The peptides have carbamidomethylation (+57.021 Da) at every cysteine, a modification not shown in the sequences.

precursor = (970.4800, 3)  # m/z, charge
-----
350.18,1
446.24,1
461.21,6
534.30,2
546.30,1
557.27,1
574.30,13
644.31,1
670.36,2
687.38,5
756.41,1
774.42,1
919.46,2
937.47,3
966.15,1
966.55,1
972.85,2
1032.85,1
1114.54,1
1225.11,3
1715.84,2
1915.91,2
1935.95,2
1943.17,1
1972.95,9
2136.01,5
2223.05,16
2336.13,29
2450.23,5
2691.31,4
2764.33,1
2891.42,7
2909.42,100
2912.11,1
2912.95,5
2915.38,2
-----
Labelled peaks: b4 at 461.21, y4 at 534.30, b5-NH3 at 557.27, b5 at 574.30, b6-NH3 at 670.36, b6 at 687.38, b7-H2O at 756.41, b7 at 774.42, b8-H2O at 919.46, b8 at 937.47, y21²⁺ at 1225.11, y14 at 1715.84, y16 at 1915.91, y17 at 1972.95, y18 at 2136.01, y19 at 2223.05, y20 at 2336.13, y23 at 2691.31, p at 2909.42
Match: FANQILSYGAELDADHPGFK(hib)DPVYR (0.35)

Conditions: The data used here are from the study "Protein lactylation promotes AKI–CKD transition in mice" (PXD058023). Organism(s): Mus musculus. Recorded for this sample: material: kidney. Proteins were digested with trypsin. Recorded on timsTOF Pro. Charge deconvolution was applied to those fragments whose charge was readable.